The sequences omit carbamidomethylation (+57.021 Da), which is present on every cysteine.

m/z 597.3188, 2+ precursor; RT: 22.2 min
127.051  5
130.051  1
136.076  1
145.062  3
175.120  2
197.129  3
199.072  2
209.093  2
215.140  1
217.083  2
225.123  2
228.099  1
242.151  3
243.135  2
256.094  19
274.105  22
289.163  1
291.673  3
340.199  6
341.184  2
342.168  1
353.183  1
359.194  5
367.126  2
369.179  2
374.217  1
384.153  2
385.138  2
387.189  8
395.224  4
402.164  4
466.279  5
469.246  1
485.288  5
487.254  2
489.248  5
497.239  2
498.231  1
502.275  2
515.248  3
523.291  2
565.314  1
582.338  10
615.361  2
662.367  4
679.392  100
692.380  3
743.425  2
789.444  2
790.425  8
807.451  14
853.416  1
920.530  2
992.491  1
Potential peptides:
  GSEIQPPPVNR: confident, 99%
Modifications: none | Intensity explained: 82% | Protein match: GRB2-associated-binding protein 2 (GAB2, Q9UQC2) | Position in protein: 505-515 | Organism: Homo sapiens
Peak annotations:
127.051 b2-H2O
145.062 b2
175.120 y1
197.129 PV internal
199.072 SE-H2O internal
215.140 EI-CO internal
217.083 SE internal
225.123 EI-H2O internal
242.151 IQ internal
243.135 EI internal
256.094 b3-H2O
274.105 b3
289.163 y2
291.673 y5²⁺
340.199 y6²⁺
359.194 a4
369.179 b4-H2O
387.189 b4
485.288 y4
487.254 a5
497.239 b5-H2O
515.248 b5
565.314 y5-NH3
582.338 y5
662.367 y6-NH3
679.392 y6
790.425 y7-NH3
807.451 y7
920.530 y8

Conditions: organism=Homo sapiens. Digestion: trypsin. Fragmentation technique: HCD.